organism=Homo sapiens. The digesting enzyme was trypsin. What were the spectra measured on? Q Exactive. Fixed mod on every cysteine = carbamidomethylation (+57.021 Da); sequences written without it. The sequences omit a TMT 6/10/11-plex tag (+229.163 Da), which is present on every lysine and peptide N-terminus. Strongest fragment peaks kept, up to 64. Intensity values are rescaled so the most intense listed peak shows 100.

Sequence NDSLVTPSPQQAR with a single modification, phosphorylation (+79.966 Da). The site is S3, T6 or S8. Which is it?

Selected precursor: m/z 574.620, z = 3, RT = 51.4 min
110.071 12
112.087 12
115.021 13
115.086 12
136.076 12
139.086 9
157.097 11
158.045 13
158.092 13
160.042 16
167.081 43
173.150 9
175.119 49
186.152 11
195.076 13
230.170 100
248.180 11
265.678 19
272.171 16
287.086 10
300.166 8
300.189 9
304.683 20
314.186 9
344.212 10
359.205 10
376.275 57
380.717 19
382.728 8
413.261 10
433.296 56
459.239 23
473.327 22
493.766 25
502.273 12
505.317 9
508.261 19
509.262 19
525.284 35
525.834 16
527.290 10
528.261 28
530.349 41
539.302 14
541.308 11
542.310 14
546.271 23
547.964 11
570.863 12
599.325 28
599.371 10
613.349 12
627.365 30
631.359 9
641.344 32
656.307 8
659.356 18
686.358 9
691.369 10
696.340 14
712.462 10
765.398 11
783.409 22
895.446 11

The site of modification is T6; the peptide is NDSLVT(ph)PSPQQAR. The ions y6 at 686.358 and y7 at 783.409 fit T6 and not S8. What is seen for b3 at 546.271 and b4 at 659.356 fits T6 and does not fit S3.

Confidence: secure, 99%
Peak identities: y1 +R at 175.12 | y4 +QQA at 502.27 | y5 +P at 599.33 | y5(2+) at 300.17 | y6 +S at 686.36 | y7 +P at 783.41 | b1 +N at 344.21 | b2 +D at 459.24 | b3 +S at 546.27 | b4 +L at 659.36 | y1-17 at 158.09 | y7-18 at 765.40 | b3-18 at 528.26 | b4-18 at 641.34 | a4 at 631.36 | internal SLV at 300.19 | immonium R-17 at 112.09 | tag ion at 230.17